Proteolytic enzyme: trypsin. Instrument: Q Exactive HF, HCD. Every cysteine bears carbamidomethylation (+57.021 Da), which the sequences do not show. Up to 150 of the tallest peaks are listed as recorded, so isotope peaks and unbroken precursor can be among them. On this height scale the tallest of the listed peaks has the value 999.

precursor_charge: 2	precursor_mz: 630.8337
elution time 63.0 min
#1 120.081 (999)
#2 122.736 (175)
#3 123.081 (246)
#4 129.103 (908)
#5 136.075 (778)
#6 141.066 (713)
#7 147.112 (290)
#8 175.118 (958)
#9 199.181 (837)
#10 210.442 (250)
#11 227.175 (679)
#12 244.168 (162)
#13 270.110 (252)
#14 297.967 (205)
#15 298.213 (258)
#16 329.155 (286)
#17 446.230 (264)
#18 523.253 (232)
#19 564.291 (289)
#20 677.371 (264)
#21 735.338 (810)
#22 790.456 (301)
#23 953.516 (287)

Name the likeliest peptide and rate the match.
IIALDPDNFSR, probability 98%

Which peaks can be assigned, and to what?
120.081 = immonium F, 175.118 = y1, 199.181 = a2, 735.338 = y6, 227.175 = b2, 298.213 = b3, 523.253 = y4

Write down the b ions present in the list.
b2 and b3.